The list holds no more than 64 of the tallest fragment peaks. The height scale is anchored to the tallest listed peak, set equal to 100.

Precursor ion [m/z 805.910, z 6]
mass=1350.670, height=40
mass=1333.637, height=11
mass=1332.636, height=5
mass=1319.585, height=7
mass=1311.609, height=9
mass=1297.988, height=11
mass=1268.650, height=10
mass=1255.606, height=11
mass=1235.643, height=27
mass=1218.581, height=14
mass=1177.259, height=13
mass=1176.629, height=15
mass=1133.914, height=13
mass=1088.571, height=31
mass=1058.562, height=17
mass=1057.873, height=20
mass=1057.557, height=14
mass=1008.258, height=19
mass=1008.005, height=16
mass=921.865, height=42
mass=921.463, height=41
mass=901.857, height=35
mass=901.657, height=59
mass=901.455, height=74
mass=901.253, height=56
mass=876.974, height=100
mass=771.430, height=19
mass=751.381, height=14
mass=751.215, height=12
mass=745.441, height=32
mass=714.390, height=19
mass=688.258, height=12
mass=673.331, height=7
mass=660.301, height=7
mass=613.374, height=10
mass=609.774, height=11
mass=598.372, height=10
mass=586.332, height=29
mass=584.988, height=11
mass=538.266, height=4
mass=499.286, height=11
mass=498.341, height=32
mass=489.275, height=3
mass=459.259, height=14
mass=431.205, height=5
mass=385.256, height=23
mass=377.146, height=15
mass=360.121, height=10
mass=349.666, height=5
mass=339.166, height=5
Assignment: DITPQTFHSYLEDIINYRWELEEGKPNPLREASFQDLPLR
Confidence in the match: 60%
Close rivals: none in contention
Precursor neutral mass: 4829.416 Da
Identified fragments: y_3 385.256 | y_4 498.341 | y_15+++ 584.988 | y_5 613.374 | y_12-NH3++ 714.390 | y_13++ 771.430 | y_15++ 876.974 | y_26+++ 1057.557 | y_31+++ 1268.650

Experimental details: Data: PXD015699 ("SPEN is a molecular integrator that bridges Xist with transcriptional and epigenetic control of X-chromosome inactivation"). Sample source (organism): Mus musculus. Recorded for this sample: material: nuclear extract; extract: GFP-trap immunoprecipitate. Proteins were cut into peptides with trypsin. Precursors were fragmented using HCD; instrument: Q Exactive HF-X.